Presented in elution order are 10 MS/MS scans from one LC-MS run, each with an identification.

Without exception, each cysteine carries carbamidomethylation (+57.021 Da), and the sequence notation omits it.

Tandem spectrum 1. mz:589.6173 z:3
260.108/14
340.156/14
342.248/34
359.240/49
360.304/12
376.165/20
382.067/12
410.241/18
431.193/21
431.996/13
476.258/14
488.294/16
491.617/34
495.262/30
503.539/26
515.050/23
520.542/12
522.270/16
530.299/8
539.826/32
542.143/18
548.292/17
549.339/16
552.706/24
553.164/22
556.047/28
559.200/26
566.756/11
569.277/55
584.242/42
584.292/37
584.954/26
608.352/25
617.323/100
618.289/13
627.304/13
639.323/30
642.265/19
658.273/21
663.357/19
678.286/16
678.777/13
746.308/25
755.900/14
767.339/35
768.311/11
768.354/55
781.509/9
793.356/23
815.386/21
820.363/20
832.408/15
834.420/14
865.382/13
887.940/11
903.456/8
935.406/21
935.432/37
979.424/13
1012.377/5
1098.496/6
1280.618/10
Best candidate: KTYQMDPANTEEAIR
Estimated probability: 90%
Could also be: none close
Chemical formula: C74H119N21O27S; Backbone bonds with an ion: 5 of 14; From protein: Delta-aminolevulinic acid dehydratase (CCNA_01409, A0A0H3C809); Stretches of unproven order: K1-D6, N9-T10, A13-R15
What each peak is:
y3 +AIR: 359.240
y5 +EE: 617.323
y7 +NT: 832.408
y8 +A: 903.456
b6: 767.339
b8 +PA: 935.432
y7-NH3: 815.386
y10-NH3: 1098.496
b10-H2O++: 566.756

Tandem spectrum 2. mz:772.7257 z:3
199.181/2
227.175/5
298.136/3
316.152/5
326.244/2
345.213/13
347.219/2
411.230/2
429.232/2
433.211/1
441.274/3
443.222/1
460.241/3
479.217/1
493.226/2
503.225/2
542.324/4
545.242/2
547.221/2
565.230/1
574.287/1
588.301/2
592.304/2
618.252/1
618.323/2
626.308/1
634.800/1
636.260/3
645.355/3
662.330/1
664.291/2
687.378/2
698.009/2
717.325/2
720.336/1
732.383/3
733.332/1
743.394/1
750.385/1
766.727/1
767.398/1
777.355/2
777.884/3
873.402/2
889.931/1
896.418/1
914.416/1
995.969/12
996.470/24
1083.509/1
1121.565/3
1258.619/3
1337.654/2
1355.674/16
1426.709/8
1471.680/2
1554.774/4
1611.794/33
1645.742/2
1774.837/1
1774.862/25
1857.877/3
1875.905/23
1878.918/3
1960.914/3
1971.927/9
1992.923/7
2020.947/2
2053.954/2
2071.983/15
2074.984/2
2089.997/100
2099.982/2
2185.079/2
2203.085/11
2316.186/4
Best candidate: IIVDTYGGAAPHGGGAFSGKDPTK
Estimated probability: 99%
Could also be: none close
Chemical formula: C103H158N28O33; Backbone bonds with an ion: 15 of 23; From protein: Methionine adenosyltransferase (metK, A0A0H3C5U2); Stretches of unproven order: G8-A9, G13-F17, G19-K20, P22-K24
What each peak is:
y3 +PTK: 345.213
y4 +D: 460.241
y6 +GK: 645.355
y7 +S: 732.383
y12: 1121.565
y13 +H: 1258.619
y14 +P: 1355.674
y15 +A: 1426.709
y17 +GA: 1554.774
y17++: 777.884
y18 +G: 1611.794
y19 +Y: 1774.862
y20 +T: 1875.905
y21++ +D: 995.969
y22 +V: 2089.997
y23 +I: 2203.085
b2 +II: 227.175
b3 +V: 326.244
b4 +D: 441.274
b5 +T: 542.324
y4-NH3: 443.222
y14-H2O: 1337.654
y20-H2O: 1857.877
y22-H2O: 2071.983
y23-H2O: 2185.079
b6-H2O: 687.378
a2: 199.181
prec-H2O+++: 766.727
internal VDT: 316.152
internal IVDT: 429.232
internal VDTY: 479.217
y21++ isotope: 996.470

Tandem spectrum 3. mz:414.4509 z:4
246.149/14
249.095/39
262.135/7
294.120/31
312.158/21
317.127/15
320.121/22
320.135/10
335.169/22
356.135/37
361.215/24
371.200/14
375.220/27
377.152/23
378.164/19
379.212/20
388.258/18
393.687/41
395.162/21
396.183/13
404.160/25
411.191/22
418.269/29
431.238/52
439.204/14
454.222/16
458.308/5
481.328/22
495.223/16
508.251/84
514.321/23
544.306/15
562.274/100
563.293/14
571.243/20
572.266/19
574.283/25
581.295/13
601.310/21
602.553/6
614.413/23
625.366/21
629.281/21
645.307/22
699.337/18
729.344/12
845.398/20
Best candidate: EHAGLFDVSHMGQAR
Estimated probability: 90%
Could also be: none close
Chemical formula: C70H107N23O22S; Backbone bonds with an ion: 6 of 14; From protein: aminomethyltransferase (gcvT, A0A0H3CD57); Stretches of unproven order: E1-G4, F6-V8, G12-R15
What each peak is:
y4: 431.238
y5 +M: 562.274
y6 +H: 699.337
y7++ +S: 393.687
b4: 395.162
b5 +L: 508.251
b2-H2O: 249.095
b3-H2O: 320.135
b4-H2O: 377.152
internal MGQ: 317.127

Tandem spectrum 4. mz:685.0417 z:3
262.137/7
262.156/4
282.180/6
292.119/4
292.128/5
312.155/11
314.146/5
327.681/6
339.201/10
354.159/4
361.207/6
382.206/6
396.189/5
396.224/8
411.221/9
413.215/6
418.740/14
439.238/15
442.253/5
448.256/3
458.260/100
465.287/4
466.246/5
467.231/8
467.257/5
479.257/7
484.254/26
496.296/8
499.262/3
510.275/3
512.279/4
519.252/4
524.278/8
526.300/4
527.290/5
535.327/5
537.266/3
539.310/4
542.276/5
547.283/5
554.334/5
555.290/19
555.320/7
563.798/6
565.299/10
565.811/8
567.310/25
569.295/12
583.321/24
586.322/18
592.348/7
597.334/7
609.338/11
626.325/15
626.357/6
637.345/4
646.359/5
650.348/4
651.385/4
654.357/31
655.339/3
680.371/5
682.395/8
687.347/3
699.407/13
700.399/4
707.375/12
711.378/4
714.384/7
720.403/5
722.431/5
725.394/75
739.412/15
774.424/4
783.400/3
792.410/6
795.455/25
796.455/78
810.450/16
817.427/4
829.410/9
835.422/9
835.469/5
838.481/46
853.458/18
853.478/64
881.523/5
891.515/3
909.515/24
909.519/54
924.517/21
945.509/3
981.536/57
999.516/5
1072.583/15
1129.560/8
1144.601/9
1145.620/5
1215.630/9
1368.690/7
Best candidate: VGGAQAVAALAYGAGPIQPVDK
Estimated probability: 99%
Could also be: none close
Chemical formula: C92H149N25O28; Backbone bonds with an ion: 16 of 21; From protein: Histidinol dehydrogenase (hisD, Q9A5V1); Stretches of unproven order: V1-Q5, D21-K22
What each peak is:
y2 +DK: 262.137
y3 +V: 361.207
y4 +P: 458.260
y5 +Q: 586.322
y6 +I: 699.407
y7 +P: 796.455
y8 +G: 853.478
y9 +A: 924.517
y10 +G: 981.536
y11 +Y: 1144.601
y12 +A: 1215.630
b5: 413.215
b6 +A: 484.254
b7 +V: 583.321
b8 +A: 654.357
b9 +A: 725.394
b10 +L: 838.481
b11 +A: 909.515
b12 +Y: 1072.583
y5-NH3: 569.295
y8-H2O: 835.469
y11-H2O++: 563.798
b5-NH3: 396.189
b6-H2O: 466.246
b6-NH3: 467.231
b9-H2O: 707.375
b11-H2O: 891.515
a11: 881.523
internal AYG: 292.128
internal PVD: 312.155
internal GGAQ: 314.146
internal PIQ: 339.201
internal GPIQ: 396.224
internal PIQPV: 535.327
internal PIQPVD: 650.348
Another precursor seems to contribute: ELEGLDFGVTYK, charge 2, m/z 685.85; its peaks: y3 411.221, y5 567.310, y6 714.384, y7 829.410, y9 999.516

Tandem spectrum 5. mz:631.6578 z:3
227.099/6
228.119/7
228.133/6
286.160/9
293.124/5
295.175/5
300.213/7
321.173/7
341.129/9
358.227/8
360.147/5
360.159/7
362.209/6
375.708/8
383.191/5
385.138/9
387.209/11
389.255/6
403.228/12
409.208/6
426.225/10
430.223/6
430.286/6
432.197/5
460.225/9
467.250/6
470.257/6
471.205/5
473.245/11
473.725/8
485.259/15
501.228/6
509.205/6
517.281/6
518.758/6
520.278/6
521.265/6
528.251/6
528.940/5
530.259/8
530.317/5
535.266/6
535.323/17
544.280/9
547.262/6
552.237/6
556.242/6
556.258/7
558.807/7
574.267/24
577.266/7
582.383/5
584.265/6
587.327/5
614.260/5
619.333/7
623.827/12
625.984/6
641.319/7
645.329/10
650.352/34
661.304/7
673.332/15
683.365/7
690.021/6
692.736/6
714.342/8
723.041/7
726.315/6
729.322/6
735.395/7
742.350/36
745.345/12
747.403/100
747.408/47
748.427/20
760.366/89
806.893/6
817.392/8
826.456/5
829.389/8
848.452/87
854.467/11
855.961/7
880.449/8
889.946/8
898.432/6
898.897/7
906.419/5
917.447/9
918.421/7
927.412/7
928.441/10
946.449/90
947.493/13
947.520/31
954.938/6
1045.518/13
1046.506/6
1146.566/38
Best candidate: KACVDVSWVTPDFLAGK
Estimated probability: 99%
Could also be: none close
Chemical formula: C86H133N21O25S; Backbone bonds with an ion: 8 of 16; From protein: TonB-dependent outer membrane receptor (CCNA_01155, A0A0H3C8S1); Stretches of unproven order: K1-D5, F13-K17
What each peak is:
y5: 535.323
y6 +D: 650.352
y7 +P: 747.403
y8 +T: 848.452
y9 +V: 947.520
b5: 574.267
b6 +V: 673.332
b7 +S: 760.366
b8 +W: 946.449
b8++: 473.725
b9 +V: 1045.518
b10 +T: 1146.566
b5-H2O: 556.258
b7-H2O: 742.350
b8-H2O: 928.441
prec-NH3+++: 625.984
internal PDFLA: 544.280

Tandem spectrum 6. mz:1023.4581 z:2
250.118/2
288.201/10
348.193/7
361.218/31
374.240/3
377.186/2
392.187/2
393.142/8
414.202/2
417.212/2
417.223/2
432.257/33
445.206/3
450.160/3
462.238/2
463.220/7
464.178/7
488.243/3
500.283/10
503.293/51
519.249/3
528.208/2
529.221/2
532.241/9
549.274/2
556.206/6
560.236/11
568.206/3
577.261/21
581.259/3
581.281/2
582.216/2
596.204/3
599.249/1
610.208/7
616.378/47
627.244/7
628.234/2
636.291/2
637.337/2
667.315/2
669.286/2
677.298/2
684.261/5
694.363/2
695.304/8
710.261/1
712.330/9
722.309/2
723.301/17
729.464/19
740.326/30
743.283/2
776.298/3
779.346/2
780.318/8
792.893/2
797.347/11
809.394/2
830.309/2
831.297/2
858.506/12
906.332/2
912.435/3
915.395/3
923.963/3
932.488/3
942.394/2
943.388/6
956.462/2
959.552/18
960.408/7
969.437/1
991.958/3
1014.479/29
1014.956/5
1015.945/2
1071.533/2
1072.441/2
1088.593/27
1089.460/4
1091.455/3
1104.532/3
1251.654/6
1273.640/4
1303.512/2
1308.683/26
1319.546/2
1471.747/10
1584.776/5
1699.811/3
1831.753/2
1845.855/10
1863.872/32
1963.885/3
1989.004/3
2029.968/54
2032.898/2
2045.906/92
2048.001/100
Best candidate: EAFDM[Oxidation]YGIFFDGHPDLR
Estimated probability: 90%
Could also be: none close
Chemical formula: C94H128N22O28S; Backbone bonds with an ion: 11 of 16; From protein: NADH-quinone oxidoreductase subunit C (nuoC, Q9A6X2); Stretches of unproven order: E1-A2, F3-M5, P14-D15, L16-R17
What each peak is:
y2 +LR: 288.201
y4 +PD: 500.283
y5 +H: 637.337
y6 +G: 694.363
y7 +D: 809.394
y8 +F: 956.462
y11 +GIF: 1273.640
y15: 1845.855
b5: 610.208
b7 +YG: 830.309
b8 +I: 943.388
b9-H2O: 1072.441
a8: 915.395
prec-NH3++: 1014.956
prec: 2045.906

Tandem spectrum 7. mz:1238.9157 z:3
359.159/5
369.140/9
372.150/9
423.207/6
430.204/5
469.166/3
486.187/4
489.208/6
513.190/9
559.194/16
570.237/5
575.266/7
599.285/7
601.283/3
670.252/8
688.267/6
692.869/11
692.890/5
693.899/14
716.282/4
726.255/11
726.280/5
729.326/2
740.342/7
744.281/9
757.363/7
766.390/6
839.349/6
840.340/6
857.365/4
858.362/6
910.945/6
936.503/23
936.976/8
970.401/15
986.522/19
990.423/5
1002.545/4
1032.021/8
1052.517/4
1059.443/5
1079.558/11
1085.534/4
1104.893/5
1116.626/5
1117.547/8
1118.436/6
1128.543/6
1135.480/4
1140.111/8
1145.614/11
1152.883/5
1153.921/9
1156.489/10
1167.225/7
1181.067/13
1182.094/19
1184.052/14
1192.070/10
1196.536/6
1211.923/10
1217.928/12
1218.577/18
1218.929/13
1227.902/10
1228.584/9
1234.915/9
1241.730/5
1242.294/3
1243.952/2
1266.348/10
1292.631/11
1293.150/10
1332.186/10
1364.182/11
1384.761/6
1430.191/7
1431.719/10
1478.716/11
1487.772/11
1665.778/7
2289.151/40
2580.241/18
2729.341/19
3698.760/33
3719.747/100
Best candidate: EEGAGDQGIMFGYASTETPELM[Oxidation]PATLQYSHNILK
Estimated probability: 90%
Could also be: none close
Chemical formula: C162H248N40O56S2; Backbone bonds with an ion: 11 of 33; From protein: Methionine adenosyltransferase (metK, A0A0H3C5U2); Stretches of unproven order: G3-D6, Q7-G8, G12-A14, S15-E17, T18-L21, P23-L26, Q27-K34
What each peak is:
y8: 1002.545
y12: 1384.761
y12++: 692.890
y13++ +M[Oxidation]: 766.390
y17++: 986.522
y20 +STE: 2289.151
y23 +GYA: 2580.241
y24++ +F: 1364.182
y32+++: 1152.883
b6: 559.194
b8 +QG: 744.281
b9 +I: 857.365
b11 +MF: 1135.480
b4-H2O: 369.140
b8-H2O: 726.280
b9-H2O: 839.349
b9-NH3: 840.340
b10-H2O: 970.401
b11-NH3: 1118.436
a8: 716.282
internal AGDQ: 372.150

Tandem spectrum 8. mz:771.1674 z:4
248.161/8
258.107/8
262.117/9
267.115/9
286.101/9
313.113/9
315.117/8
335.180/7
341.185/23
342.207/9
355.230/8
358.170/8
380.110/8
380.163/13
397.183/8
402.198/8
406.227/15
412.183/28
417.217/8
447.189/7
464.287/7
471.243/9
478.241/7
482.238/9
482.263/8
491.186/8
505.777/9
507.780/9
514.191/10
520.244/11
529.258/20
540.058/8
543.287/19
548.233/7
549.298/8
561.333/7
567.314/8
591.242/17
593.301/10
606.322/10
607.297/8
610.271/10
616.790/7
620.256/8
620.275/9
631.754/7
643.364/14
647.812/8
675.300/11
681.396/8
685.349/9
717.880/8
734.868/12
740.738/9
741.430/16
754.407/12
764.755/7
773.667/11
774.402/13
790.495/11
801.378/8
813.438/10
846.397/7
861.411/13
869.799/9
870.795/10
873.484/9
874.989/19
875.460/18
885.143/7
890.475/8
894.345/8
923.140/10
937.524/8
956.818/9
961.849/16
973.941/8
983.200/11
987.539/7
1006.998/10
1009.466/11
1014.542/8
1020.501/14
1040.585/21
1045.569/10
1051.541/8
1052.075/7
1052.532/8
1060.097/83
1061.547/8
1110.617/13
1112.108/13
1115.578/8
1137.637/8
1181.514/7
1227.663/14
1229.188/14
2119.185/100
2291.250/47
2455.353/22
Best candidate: VVVDNTYATPCLTRPLALGADIVVHSATK
Estimated probability: 90%
Could also be: none close
Chemical formula: C136H225N37O42S; Backbone bonds with an ion: 13 of 28; From protein: L-methionine gamma-lyase (CCNA_03271, A0A0H3CCV9); Stretches of unproven order: V3-D4, N5-T6, P10-L12, T13-L18, A20-I22, S26-A27, T28-K29
What each peak is:
y2 +TK: 248.161
y4 +SA: 406.227
y5 +H: 543.287
y7 +VV: 741.430
y10 +ADI: 1040.585
y11++ +G: 549.298
y17++: 874.989
y20 +PCL: 2119.185
y20++: 1060.097
y21++ +T: 1110.617
y21+++: 740.738
y22 +A: 2291.250
y23++ +Y: 1227.663
y25+++ +NT: 890.475
y27+++ +VD: 961.849
y22-NH3++: 1137.637
internal HSAT: 397.183

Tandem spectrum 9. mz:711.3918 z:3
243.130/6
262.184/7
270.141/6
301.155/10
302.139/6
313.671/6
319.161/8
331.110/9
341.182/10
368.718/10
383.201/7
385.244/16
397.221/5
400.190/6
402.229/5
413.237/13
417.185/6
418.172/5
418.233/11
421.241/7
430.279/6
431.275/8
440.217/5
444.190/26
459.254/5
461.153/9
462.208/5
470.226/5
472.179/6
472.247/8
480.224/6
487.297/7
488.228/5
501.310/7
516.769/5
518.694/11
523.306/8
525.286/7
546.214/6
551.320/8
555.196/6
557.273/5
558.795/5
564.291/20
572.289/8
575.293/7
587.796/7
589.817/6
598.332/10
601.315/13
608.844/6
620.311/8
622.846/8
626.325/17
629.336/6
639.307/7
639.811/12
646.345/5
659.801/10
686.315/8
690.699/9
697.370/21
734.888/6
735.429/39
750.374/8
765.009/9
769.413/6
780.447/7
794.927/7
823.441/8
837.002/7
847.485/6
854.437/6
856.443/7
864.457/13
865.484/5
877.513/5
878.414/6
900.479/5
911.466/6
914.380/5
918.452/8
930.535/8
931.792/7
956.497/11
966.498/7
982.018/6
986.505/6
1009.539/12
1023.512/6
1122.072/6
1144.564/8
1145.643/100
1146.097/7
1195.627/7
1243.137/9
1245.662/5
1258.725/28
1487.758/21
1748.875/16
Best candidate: LCSTLEGIIPALEPAHALAR
Estimated probability: 90%
Could also be: none close
Chemical formula: C94H158N26O28S; Backbone bonds with an ion: 7 of 19; From protein: Tryptophan synthase beta chain (trpB, P12290); Stretches of unproven order: L1-T4, E6-I8, P10-L12, P14-H16, A17-R20
What each peak is:
y4: 430.279
y7 +PAH: 735.429
y8 +E: 864.457
y11 +PAL: 1145.643
y12 +I: 1258.725
b4: 462.208
b5 +L: 575.293
y17-H2O++: 877.513
b4-H2O: 444.190
b5-H2O: 557.273
b6-H2O: 686.315
Another precursor seems to contribute: LVAGDPVSGHRPSVDVLFNSVAHAVGDK, charge 4, m/z 711.62; its peaks: y3 319.161, y4 418.233, y6 626.325, y7 697.370, b15 1487.758

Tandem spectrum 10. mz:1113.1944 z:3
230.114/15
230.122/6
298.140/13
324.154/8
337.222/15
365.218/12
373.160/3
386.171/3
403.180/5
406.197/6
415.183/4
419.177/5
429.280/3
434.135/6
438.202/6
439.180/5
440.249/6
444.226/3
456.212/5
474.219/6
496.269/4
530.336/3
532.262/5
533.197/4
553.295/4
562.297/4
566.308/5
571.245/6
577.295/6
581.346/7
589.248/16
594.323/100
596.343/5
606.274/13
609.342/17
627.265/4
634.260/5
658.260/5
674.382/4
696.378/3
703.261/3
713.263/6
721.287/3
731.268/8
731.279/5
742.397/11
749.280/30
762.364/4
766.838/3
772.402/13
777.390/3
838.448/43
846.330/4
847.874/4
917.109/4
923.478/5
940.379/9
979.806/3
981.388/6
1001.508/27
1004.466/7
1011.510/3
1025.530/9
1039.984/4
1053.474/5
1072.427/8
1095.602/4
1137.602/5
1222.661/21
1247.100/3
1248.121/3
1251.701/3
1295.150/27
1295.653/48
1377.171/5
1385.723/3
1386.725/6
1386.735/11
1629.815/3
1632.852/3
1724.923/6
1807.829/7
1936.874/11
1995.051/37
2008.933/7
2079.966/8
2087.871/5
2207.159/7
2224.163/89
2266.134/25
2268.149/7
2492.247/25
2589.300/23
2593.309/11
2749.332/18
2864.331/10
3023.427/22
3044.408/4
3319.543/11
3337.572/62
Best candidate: DTVSADCPPEPMNAEDPLFILYTSGSTGKPK
Estimated probability: 90%
Could also be: none close
Chemical formula: C145H225N35O51S2; Backbone bonds with an ion: 11 of 30; From protein: Acetyl-coenzyme A synthetase (acsA, Q9A2I0); Stretches of unproven order: D1-S4, P9-E10, P11-F19, Y22-S24, G25-S26, G28-K31
What each peak is:
y4: 429.280
y5 +T: 530.336
y7 +GS: 674.382
y10 +YTS: 1025.530
y12 +IL: 1251.701
y21: 2266.134
y23 +PE: 2492.247
y24 +P: 2589.300
y24++: 1295.150
y25 +C: 2749.332
y26 +D: 2864.331
b4: 403.180
b5 +A: 474.219
b6 +D: 589.248
b7 +C: 749.280
b8 +P: 846.330
b10 +PE: 1072.427
b3-H2O: 298.140
b5-H2O: 456.212
b6-H2O: 571.245
b7-H2O: 731.268
a7: 721.287
prec: 3337.572
internal PPE: 324.154
internal SADC: 434.135
y24++ isotope: 1295.653
Another precursor seems to contribute: TSPEPDPSELYTDVYLEAAE, charge 2, m/z 1113.50; its peaks: b4 415.183, y4 419.177, y5 532.262, b6 627.265, b10 1053.474, b16 1807.829, b17 1936.874

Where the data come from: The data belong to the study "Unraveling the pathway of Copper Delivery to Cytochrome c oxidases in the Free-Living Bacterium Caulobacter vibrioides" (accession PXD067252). This one is from Caulobacter vibrioides NA1000. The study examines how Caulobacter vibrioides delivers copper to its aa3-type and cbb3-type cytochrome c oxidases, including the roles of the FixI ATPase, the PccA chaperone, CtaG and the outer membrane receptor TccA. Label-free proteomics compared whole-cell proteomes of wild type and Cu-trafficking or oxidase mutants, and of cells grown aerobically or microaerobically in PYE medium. Sample conditions: strain: NA1000; material: whole cells. Proteins were digested with trypsin. The mass spectrometer was timsTOF Pro.